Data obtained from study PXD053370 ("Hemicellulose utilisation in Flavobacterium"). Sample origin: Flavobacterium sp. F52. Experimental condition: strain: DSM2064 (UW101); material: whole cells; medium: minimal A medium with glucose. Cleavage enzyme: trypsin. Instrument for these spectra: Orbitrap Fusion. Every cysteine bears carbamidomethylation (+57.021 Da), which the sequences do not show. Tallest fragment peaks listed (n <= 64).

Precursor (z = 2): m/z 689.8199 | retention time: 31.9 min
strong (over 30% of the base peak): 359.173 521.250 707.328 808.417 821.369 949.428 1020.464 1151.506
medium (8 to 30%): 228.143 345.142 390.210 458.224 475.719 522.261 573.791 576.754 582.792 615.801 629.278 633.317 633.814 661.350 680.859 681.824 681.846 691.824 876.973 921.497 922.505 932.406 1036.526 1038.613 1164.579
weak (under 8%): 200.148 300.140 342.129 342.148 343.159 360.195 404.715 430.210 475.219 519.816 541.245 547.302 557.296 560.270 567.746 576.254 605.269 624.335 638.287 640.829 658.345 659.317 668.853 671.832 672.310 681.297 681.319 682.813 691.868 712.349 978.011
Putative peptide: NLMAQNWMTNR (99%)
PTMs: none
Elemental formula: C57H91N19O17S2
Calculated monoisotopic mass: 1377.6282 Da
Precursor error: -2.1 ppm
Measured neutral mass: 1377.625 Da
Fragment assignments: 342.148 -> b3-NH3, 359.173 -> b3, 390.210 -> y3, 430.210 -> b4, 475.219 -> y7^2+, 521.250 -> y4, 541.245 -> b5-NH3, 567.746 -> y9-NH3^2+, 576.254 -> y9^2+, 672.310 -> b6, 707.328 -> y5, 821.369 -> y6, 932.406 -> y7-NH3, 949.428 -> y7, 1020.464 -> y8, 1151.506 -> y9
Probably mixed in: ITQDIFNESLAK [z=2] - 458.224 -> b4, 661.350 -> y6, 808.417 -> y7, 921.497 -> y8, 1036.526 -> y9, 1164.579 -> y10